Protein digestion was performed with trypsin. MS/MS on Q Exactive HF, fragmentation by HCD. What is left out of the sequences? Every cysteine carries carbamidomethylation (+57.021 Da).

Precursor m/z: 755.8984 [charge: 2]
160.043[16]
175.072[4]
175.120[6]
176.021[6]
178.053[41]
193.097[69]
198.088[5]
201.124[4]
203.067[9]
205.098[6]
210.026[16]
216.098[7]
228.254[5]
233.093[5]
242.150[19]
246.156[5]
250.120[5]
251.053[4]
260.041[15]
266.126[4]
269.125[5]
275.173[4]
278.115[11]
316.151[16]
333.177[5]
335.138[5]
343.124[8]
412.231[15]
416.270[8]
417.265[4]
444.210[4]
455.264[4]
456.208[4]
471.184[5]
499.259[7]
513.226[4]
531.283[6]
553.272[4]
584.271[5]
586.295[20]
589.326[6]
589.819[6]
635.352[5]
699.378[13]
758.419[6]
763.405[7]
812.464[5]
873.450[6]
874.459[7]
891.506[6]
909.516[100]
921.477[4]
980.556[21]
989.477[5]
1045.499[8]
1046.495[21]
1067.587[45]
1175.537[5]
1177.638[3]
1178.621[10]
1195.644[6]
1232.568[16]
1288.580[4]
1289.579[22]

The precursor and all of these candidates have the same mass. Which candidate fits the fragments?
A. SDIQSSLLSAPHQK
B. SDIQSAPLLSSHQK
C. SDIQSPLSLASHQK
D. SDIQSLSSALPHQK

Answer B: SDIQSAPLLSSHQK. Counting the matched b and y ions gives 8 for A, 14 for B, 9 for C and 8 for D.

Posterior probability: 99%
Annotated peaks: y2 275.173; y3 412.231; y4 499.259; y5 586.295; y6 699.378; y7 812.464; y8 909.516; y8++ 455.264; y9 980.556; y10 1067.587; y11 1195.644; b2 203.067; b3 316.151; b4 444.210; y8-H2O 891.506; y11-H2O 1177.638; y11-NH3 1178.621; y11-H2O++ 589.326; b6-H2O 584.271; a2 175.072; internal QS-H2O 198.088; internal LS 201.124; internal QS 216.098; internal IQ 242.150; internal HQ 266.126; internal PLLSSH 635.352